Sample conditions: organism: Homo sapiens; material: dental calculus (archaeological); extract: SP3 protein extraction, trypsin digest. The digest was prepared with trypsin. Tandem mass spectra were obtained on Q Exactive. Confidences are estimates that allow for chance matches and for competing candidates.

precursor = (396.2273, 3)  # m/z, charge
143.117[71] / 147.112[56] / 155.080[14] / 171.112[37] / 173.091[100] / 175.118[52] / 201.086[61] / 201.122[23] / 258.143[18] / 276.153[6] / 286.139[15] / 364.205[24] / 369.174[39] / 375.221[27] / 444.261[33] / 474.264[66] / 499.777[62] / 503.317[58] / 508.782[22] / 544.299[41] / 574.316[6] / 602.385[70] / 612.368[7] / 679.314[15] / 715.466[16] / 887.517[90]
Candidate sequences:
  VAEGDIVKVEK (99%)
Molecular formula: C52H91N13O18
Order not shown by the fragments: G4-D5
Ions assigned: 147.112: y1, 276.153: y2, 375.221: y3, 503.317: y4, 602.385: y5, 715.466: y6, 887.517: y8, 444.261: y8++, 508.782: y9++, 544.299: y10++, 171.112: b2, 258.143: y2-H2O, 499.777: y9-H2O++, 143.117: a2, 173.091: int. AE-CO, 201.086: int. AE, 286.139: int. GDI